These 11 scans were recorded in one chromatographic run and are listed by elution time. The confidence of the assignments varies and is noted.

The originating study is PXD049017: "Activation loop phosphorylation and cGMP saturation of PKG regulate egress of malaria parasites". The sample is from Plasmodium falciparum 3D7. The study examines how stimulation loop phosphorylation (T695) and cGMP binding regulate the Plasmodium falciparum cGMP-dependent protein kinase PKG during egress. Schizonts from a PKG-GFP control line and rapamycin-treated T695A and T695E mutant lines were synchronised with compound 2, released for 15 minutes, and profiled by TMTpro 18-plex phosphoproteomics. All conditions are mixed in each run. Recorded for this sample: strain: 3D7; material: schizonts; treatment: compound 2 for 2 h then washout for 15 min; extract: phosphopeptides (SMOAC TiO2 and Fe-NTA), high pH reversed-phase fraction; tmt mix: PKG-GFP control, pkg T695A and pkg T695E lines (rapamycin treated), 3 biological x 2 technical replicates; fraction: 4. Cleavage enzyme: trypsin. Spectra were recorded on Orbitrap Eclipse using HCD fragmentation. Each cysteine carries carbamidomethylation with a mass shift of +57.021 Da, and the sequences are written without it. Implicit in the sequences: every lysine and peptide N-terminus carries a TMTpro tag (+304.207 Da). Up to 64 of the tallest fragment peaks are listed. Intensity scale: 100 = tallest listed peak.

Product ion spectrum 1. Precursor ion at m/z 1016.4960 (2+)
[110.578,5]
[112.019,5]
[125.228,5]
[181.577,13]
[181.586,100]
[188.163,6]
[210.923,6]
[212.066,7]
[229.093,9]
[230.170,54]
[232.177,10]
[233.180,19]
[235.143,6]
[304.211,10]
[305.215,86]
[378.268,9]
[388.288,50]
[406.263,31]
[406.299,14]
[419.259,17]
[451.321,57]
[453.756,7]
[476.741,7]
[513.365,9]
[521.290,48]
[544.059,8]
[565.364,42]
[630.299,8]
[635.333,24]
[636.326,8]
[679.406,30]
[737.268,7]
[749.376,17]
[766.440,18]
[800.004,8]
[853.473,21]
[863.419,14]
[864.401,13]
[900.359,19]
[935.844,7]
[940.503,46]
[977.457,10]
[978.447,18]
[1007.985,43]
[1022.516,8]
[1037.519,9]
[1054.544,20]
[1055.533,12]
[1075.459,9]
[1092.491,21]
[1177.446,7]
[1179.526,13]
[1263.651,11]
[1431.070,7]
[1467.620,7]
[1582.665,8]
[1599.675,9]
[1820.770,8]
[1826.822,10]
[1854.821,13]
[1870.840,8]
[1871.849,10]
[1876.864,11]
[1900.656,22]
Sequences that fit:
1. TDNNNN(+0.98)NSSSNNK: 0.45
2. TDNNNNN(+0.98)SSSNNK: 0.30
3. TDNNN(+0.98)NNSSSNNK: 0.20
The peaks do not settle the modification site.
Species: Plasmodium falciparum
Fragment ions (first sequence): internal NN 229.093 | whole tag 305.215 | a1 378.268 | b1 406.263 | y1 451.321 | b2 521.290 | y2 565.364 | b3 635.333 | y3 679.406 | b4 749.376 | y4 766.440 | y5 853.473 | b5 863.419 | y6 940.503 | b6 978.447 | p-NH3 2+ 1007.985 | y7-NH3 1037.519 | y7 1054.544 | b7-NH3 1075.459 | b7 1092.491 | b8 1179.526 | b11 1467.620

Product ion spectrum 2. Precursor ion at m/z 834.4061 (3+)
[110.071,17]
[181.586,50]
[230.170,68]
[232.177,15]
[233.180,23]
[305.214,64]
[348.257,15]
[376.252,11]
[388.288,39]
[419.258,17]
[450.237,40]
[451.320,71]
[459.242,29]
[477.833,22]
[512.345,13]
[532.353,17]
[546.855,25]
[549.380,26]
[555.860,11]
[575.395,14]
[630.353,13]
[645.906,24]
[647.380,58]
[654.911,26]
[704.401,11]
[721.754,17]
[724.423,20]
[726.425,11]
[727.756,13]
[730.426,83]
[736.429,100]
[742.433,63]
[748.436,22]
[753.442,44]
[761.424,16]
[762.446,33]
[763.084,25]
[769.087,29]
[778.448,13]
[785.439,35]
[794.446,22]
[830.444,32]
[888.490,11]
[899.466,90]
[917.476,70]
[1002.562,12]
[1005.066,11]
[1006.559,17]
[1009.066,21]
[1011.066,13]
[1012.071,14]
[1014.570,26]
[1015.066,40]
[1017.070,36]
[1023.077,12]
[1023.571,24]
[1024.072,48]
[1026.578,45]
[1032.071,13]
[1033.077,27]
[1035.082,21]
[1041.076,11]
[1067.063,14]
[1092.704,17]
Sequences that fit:
1. ARDGGSS(+79.97)PT(+79.97)SS(+79.97)AKK: 0.50
2. ARDGGSS(+79.97)PTS(+79.97)S(+79.97)AKK: 0.20
3. ARDGGS(+79.97)SPT(+79.97)SS(+79.97)AKK: 0.10
4. ARDGGS(+79.97)SPTS(+79.97)S(+79.97)AKK: 0.05
The peaks do not settle the modification site.
Species: Plasmodium falciparum
Fragment ions (first sequence): whole tag 305.214 | a1 348.257 | b1 376.252 | y1 451.320 | b7-H3PO4 2+ 459.242 | y3 2+ 477.833 | y4-H3PO4 2+ 512.345 | b2 532.353 | y5-H3PO4 2+ 555.860 | b3-NH3 630.353 | b3 647.380 | b4 704.401 | b5 761.424 | b6-H2O 830.444 | b7-H3PO4 917.476

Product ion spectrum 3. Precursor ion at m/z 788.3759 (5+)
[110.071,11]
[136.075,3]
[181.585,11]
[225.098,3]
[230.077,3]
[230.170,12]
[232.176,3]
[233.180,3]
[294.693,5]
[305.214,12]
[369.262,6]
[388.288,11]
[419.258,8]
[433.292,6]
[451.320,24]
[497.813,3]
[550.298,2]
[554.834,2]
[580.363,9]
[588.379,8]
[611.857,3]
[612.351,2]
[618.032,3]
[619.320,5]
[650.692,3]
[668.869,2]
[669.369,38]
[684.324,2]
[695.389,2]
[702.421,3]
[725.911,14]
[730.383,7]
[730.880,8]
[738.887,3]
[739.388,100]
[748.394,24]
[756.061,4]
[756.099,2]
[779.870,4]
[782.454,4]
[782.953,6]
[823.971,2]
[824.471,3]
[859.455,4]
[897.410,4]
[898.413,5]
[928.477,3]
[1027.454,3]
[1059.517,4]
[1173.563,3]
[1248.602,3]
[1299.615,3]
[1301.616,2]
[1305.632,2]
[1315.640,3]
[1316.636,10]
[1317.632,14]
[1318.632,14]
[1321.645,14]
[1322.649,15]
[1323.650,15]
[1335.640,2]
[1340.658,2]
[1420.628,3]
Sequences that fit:
1. KQENNDILTTNNNDY(+79.97)SHDNSNDNHK picked at isotope +1: 0.45
2. KQENNDILT(+79.97)TNNNDYSHDNSNDNHK picked at isotope +1: 0.15
3. KQENNDILTTNNNDYS(+79.97)HDNSNDNHK picked at isotope +1: 0.10
4. KQENNDILTTNNNDYSHDNS(+79.97)NDNHK picked at isotope +1: 0.05
The peaks do not settle the modification site.
Fragment ions (first sequence): immonium H 110.071 | immonium Y 136.075 | y2 2+ 294.693 | whole tag 305.214 | b1 2+ 369.262 | b2 2+ 433.292 | y1 451.320 | b3 2+ 497.813 | b4 2+ 554.834 | y2 588.379 | b5 2+ 611.857 | b6 2+ 669.369 | y9-NH3 2+ 684.324 | y3 702.421 | b7 2+ 725.911 | b8 2+ 782.454 | b8 2+ 13C 782.953 | b9-H2O 2+ 823.971 | b9-NH3 2+ 824.471

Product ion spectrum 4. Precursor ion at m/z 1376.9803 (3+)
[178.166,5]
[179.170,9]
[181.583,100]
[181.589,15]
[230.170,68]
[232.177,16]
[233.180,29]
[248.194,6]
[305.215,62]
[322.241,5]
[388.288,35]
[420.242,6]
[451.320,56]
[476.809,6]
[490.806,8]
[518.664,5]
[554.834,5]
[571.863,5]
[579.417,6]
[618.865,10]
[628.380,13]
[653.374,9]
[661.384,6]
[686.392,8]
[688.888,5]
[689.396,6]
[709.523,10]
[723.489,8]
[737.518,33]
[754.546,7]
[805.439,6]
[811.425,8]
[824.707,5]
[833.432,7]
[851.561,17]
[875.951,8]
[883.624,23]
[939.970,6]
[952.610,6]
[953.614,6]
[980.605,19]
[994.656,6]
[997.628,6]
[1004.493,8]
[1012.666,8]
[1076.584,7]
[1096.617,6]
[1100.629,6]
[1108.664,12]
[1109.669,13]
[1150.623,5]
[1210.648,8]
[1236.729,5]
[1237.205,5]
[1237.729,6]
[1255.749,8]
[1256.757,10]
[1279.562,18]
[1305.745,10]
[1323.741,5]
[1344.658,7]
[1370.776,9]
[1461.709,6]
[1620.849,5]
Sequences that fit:
1. KNEQQS(+79.97)AEDEEEYDEEDDNEEKK picked at isotope +2: 0.99
PTMs: phosphorylation on S6 | Elemental formula: C144[13C]28H269N34[15N]8O71P | Species: Plasmodium falciparum
Fragment ions: whole tag 305.215 | y1 451.320 | b3 2+ 490.806 | b4 2+ 554.834 | b5 2+ 618.865 | y5 2+ 628.380 | b6-H3PO4 2+ 653.374 | b7-H3PO4 2+ 688.888 | b7-H3PO4 2+ 13C 689.396 | a1 709.523 | b1 737.518 | internal NEEK 805.439 | b2 851.561 | y2 883.624 | b11-H3PO4 2+ 939.970 | a3 952.610 | a3 13C 953.614 | b3 980.605 | y3-H2O 994.656 | b12-H3PO4 2+ 1004.493 | y3 1012.666 | b4 1108.664 | b4 13C 1109.669 | b5 1236.729 | b5 13C 1237.729 | y5 1255.749 | y5 13C 1256.757 | b6-H3PO4 1305.745 | y6 1370.776 | b9-H3PO4 1620.849

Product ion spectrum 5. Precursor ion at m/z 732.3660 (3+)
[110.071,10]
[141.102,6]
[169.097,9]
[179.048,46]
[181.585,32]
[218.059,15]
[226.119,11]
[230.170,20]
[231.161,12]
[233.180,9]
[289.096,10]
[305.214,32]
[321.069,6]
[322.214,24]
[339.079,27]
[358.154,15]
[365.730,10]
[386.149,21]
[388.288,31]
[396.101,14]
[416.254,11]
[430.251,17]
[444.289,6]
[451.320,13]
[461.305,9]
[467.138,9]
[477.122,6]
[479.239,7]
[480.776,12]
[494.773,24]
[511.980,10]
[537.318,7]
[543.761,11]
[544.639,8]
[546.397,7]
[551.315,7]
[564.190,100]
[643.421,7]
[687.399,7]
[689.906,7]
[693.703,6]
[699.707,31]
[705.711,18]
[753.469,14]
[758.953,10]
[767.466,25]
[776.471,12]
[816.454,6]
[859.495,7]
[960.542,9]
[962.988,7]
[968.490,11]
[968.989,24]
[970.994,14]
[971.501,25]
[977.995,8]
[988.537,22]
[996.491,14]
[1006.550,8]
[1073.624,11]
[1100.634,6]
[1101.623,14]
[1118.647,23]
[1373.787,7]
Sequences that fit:
1. RLS(+79.97)SEEIKPAGCC: 0.95
PTMs: phosphorylation on S3 | Elemental formula: C76[13C]14H154N21[15N]4O31PS2 | Species: Plasmodium falciparum
Fragment ions: internal PA-CO 141.102 | internal PA 169.097 | y1 179.048 | internal GC 218.059 | internal PAG 226.119 | b1 2+ 231.161 | internal AGC 289.096 | whole tag 305.214 | y2-H2O 321.069 | b3-H3PO4 2+ 322.214 | y2 339.079 | b4-H3PO4 2+ 365.730 | internal PAGC 386.149 | y3 396.101 | b5-H3PO4 2+ 430.251 | y4 467.138 | b5 2+ 479.239 | b6-H3PO4 2+ 494.773 | b6 2+ 543.761 | internal IK 546.397 | b7-H3PO4 2+ 551.315 | y5 564.190 | b3-H3PO4 643.421 | p-H3PO4 3+ 699.707 | b8-H3PO4 2+ 767.466 | b8 2+ 816.454 | b5-H3PO4 859.495 | b6-H3PO4 988.537 | y6 996.491 | b7-H3PO4 1101.623

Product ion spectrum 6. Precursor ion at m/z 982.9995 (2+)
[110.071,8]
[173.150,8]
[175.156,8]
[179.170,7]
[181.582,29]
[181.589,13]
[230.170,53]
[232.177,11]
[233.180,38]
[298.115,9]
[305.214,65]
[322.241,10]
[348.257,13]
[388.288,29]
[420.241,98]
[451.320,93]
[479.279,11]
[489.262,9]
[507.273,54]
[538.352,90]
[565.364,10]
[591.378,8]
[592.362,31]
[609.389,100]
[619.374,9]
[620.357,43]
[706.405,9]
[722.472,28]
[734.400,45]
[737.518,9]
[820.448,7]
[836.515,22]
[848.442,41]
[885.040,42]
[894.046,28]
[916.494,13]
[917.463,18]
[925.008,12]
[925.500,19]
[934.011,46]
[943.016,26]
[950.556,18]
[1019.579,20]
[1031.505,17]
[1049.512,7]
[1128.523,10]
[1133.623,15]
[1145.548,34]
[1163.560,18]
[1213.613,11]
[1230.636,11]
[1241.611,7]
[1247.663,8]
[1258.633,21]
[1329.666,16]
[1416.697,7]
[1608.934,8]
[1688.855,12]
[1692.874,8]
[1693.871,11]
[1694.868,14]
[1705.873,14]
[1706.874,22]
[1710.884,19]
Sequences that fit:
1. DSLNNS(+79.97)NNIASK: 0.99
PTMs: phosphorylation on S6 | Elemental formula: C66[13C]14H136N19[15N]4O31P | Species: Plasmodium falciparum
Fragment ions: whole tag 305.214 | b1 420.241 | y1 451.320 | a2 479.279 | b2-H2O 489.262 | b2 507.273 | y2 538.352 | y3-H2O 591.378 | a3 592.362 | y3 609.389 | b3 620.357 | a4 706.405 | y4 722.472 | b4 734.400 | a5 820.448 | y5 836.515 | b5 848.442 | b6-H3PO4 917.463 | p-H3PO4 2+ 934.011 | y6 950.556 | y7-H3PO4 1019.579 | b7-H3PO4 1031.505 | y8-H3PO4 1133.623 | b8-H3PO4 1145.548 | y9-H3PO4 1247.663 | b9-H3PO4 1258.633 | b10-H3PO4 1329.666 | b11-H3PO4 1416.697

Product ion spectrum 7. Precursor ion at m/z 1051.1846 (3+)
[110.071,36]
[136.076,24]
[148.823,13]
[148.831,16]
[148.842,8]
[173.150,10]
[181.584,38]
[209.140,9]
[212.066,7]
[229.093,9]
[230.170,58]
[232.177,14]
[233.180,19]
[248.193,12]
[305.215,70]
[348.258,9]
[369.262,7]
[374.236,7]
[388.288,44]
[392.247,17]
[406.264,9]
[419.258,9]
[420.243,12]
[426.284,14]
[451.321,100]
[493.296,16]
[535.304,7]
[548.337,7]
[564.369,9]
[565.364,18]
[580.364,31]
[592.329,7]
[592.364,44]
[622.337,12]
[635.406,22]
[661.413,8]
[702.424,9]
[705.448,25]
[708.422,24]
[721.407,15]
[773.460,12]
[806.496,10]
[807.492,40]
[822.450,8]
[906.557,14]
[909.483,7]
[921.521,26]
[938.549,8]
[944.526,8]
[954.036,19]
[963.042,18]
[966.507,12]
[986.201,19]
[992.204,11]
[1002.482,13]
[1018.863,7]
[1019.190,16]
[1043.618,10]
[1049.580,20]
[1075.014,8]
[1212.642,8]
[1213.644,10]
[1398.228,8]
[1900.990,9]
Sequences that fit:
1. STVITDQYVS(+79.97)GQDNSEHVVQEK: 0.55
2. STVITDQYVSGQDNS(+79.97)EHVVQEK: 0.40
The peaks do not settle the modification site.
Species: Plasmodium falciparum
Fragment ions (first sequence): immonium H 110.071 | immonium Y 136.076 | whole tag 305.215 | b1 392.247 | y1 451.321 | b2 493.296 | a3 564.369 | y2 580.364 | b3 592.364 | b4 705.448 | y3 708.422 | b5 806.496 | y4 807.492 | y5 906.557 | b6 921.521 | y6 1043.618 | b7 1049.580 | b8 1212.642 | b8 13C 1213.644

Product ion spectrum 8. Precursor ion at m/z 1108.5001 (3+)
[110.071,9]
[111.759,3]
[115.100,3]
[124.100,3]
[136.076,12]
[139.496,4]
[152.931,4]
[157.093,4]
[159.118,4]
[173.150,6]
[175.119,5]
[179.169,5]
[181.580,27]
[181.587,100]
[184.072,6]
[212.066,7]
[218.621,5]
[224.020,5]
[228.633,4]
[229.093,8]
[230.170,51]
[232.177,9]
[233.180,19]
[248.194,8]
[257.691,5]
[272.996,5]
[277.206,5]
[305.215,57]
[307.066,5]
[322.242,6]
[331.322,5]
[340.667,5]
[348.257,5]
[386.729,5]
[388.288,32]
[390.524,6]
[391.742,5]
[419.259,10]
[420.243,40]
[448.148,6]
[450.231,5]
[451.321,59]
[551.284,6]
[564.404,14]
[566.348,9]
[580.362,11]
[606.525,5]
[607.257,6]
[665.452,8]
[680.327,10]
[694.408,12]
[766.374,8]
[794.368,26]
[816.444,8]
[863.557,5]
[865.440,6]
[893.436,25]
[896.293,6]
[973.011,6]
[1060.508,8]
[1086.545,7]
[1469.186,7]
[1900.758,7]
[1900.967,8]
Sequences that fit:
1. DMENVYDS(+79.97)NNS(+79.97)AKYNDNEK picked at isotope +1: 0.35
2. DMENVY(+79.97)DS(+79.97)NNSAKYNDNEK picked at isotope +1: 0.35
3. DMENVY(+79.97)DSNNS(+79.97)AKYNDNEK picked at isotope +1: 0.25
The peaks do not settle the modification site.
Species: Plasmodium falciparum
Fragment ions (first sequence): immonium Y 136.076 | whole tag 305.215 | b1 420.243 | y1 451.321 | b2 551.284 | y2 580.362 | b3 680.327 | y3 694.408 | a4 766.374 | b4 794.368 | a5 865.440 | b5 893.436 | y6 1086.545

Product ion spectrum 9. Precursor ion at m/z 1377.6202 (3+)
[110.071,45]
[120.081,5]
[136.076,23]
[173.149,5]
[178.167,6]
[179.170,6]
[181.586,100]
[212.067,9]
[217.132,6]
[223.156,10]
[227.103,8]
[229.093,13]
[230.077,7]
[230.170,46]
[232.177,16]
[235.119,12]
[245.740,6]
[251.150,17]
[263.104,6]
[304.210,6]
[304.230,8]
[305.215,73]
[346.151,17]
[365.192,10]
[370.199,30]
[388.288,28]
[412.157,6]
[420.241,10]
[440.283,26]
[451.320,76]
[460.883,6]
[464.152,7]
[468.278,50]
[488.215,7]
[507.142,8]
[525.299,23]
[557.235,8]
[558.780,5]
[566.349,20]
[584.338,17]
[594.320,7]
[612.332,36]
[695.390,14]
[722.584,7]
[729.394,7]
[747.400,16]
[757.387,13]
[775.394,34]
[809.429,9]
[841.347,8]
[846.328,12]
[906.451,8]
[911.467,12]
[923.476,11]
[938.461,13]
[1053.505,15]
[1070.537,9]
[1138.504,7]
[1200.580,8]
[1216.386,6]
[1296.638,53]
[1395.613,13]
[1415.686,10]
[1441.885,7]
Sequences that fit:
1. YGSYYNNNDIS(+79.97)NSNNNN(+0.98)IHLHPEFNNEDK picked at isotope +1: 0.15
2. YGSYYNNNDIS(+79.97)NSNN(+0.98)NNIHLHPEFNNEDK picked at isotope +1: 0.15
3. YGSYYNNNDIS(+79.97)NSNNN(+0.98)NIHLHPEFNNEDK picked at isotope +1: 0.15
4. YGSYYNNNDIS(+79.97)NSN(+0.98)NNNIHLHPEFNNEDK picked at isotope +1: 0.15
Fragment ions (first sequence): immonium H 110.071 | immonium F 120.081 | immonium Y 136.076 | internal IH-CO 223.156 | internal PE 227.103 | internal NN 229.093 | internal ND 230.077 | internal HP 235.119 | internal IH 251.150 | whole tag 305.215 | a1 440.283 | y1 451.320 | b1 468.278 | internal PEFN 488.215 | b2 525.299 | y2 566.349 | a3 584.338 | b3-H2O 594.320 | b3 612.332 | y3 695.390 | a4 747.400 | b4-H2O 757.387 | b4 775.394 | y4 809.429 | y5-NH3 906.451 | y5 923.476 | b5 938.461 | y6 1070.537 | y8 1296.638 | b9 1395.613 | y9-H2O 1415.686

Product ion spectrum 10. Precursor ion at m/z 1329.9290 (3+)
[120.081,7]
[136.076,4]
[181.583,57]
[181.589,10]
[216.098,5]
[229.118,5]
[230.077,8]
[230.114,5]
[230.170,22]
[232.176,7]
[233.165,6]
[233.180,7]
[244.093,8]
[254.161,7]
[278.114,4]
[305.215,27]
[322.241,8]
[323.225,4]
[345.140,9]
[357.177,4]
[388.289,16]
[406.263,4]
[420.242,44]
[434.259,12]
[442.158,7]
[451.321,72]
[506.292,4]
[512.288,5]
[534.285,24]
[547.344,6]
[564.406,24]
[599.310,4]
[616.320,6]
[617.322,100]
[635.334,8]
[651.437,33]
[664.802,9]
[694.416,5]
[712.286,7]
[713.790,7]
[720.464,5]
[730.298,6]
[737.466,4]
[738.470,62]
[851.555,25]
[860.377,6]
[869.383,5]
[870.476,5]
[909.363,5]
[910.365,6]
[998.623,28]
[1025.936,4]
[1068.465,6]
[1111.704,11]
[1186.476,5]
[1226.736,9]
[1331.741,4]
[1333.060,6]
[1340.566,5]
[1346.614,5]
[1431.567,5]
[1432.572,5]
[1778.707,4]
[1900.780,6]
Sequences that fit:
1. DNT(+79.97)PRS(+79.97)CNDYNNVNDSSNTQDIFISSLK picked at isotope +1: 0.20
2. DNT(+79.97)PRSCNDYNNVNDS(+79.97)SNTQDIFISSLK picked at isotope +1: 0.20
3. DNT(+79.97)PRSCNDYNNVNDSS(+79.97)NTQDIFISSLK picked at isotope +1: 0.15
4. DNT(+79.97)PRSCNDY(+79.97)NNVNDSSNTQDIFISSLK picked at isotope +1: 0.10
The peaks do not settle the modification site.
Fragment ions (first sequence): immonium F 120.081 | immonium Y 136.076 | internal NT 216.098 | internal DI 229.118 | internal ND 230.077 | internal TQ 230.114 | internal QD 244.093 | internal PR 254.161 | internal YN 278.114 | whole tag 305.215 | internal TQD 345.140 | internal QDI 357.177 | b1 420.242 | y1 451.321 | a2 506.292 | b2 534.285 | y2 564.406 | b3-H3PO4 617.322 | y3 651.437 | b9-H3PO4 2+ 713.790 | y4-H2O 720.464 | y4 738.470 | y5 851.555 | b5-H3PO4 870.476 | b12-H3PO4 2+ 909.363 | y6 998.623 | y7 1111.704 | y8 1226.736

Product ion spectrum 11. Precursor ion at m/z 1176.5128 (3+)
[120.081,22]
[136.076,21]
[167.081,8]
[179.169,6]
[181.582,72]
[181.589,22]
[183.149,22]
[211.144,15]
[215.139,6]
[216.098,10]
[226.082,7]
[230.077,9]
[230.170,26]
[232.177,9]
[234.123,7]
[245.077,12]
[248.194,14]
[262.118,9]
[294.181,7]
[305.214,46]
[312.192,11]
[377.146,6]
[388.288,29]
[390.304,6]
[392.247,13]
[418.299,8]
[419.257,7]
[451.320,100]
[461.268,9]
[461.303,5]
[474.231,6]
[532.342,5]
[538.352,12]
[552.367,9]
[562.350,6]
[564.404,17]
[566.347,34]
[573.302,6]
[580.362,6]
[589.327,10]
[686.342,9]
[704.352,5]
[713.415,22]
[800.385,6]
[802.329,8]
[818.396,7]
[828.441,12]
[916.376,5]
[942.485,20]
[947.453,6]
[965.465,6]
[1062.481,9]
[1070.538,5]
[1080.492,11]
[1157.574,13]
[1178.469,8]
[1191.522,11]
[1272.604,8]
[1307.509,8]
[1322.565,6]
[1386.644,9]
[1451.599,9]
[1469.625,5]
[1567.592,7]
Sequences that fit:
1. SS(+79.97)QDNFDEMEPLTNFNDSQNDFDK picked at isotope +2: 0.70
2. SS(+79.97)QDNFDEMEPLTN(+0.98)FNDSQNDFDK picked at isotope +1: 0.25
The extra dalton could be deamidation or an isotope peak.
Species: Plasmodium falciparum
Fragment ions (first sequence): immonium F 120.081 | internal PL-CO 183.149 | internal PL 211.144 | internal LT 215.139 | internal TN 216.098 | internal DN 230.077 | internal NF-CO 234.123 | internal DE 245.077 | internal NF 262.118 | internal PLT-H2O 294.181 | whole tag 305.214 | internal PLT 312.192 | internal DNF 377.146 | b1 392.247 | y1 451.320 | b2-H3PO4 461.268 | y2 566.347 | internal PLTNF 573.302 | b3-H3PO4 589.327 | b4-H3PO4 704.352 | y3 713.415 | b4 802.329 | b5-H3PO4 818.396 | y4 828.441 | b5 916.376 | y5 942.485 | b6-H3PO4 965.465 | y6 1070.538 | b7-H3PO4 1080.492 | y7 1157.574 | b7 1178.469 | y8 1272.604 | b8 1307.509 | y9 1386.644 | b10-H3PO4 1469.625 | b10 1567.592